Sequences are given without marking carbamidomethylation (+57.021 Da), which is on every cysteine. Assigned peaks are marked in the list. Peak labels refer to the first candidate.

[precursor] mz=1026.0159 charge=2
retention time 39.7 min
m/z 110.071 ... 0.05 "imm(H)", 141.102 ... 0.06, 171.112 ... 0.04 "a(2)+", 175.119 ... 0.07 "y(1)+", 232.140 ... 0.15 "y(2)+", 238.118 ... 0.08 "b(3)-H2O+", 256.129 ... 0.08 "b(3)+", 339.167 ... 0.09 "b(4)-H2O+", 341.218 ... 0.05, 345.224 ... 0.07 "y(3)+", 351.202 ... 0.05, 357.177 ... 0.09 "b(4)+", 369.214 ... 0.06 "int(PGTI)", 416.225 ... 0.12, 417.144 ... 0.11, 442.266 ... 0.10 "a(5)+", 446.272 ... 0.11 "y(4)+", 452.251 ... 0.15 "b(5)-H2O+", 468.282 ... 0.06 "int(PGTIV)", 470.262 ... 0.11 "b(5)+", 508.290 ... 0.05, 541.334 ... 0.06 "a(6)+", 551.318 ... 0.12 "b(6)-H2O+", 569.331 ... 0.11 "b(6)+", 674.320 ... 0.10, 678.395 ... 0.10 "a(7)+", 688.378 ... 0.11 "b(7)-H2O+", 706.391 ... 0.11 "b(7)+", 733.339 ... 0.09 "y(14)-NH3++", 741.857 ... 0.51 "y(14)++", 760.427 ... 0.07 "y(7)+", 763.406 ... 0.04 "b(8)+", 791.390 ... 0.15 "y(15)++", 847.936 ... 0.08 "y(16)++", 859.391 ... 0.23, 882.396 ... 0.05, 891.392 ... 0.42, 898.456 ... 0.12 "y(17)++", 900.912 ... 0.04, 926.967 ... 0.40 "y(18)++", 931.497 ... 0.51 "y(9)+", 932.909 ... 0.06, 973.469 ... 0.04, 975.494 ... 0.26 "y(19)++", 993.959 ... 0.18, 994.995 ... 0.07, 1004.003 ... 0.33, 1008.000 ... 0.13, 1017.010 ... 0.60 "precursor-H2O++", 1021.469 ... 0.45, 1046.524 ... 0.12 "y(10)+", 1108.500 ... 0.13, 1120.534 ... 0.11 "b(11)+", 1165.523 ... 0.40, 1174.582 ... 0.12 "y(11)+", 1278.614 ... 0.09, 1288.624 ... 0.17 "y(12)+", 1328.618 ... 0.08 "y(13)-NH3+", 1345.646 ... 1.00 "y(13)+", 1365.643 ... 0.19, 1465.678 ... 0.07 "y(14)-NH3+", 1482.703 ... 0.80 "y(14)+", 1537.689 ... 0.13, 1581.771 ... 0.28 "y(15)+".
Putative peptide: TPGTIVHGNQDGNSNLTIGR
How sure: fair
Not ruled out: TPGTLVHGNQDGNSNLTIGR, speculative
Mass alone cannot separate the I and L versions.

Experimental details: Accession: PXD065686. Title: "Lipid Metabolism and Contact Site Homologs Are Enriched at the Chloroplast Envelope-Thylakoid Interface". Organism(s): Lathyrus oleraceus. Recorded for this sample: material: chloroplast membrane fraction; extract: sucrose gradient membrane fraction, in-gel tryptic digest. The proteins underwent trypsin digestion. Mass spectrometer: Orbitrap Eclipse.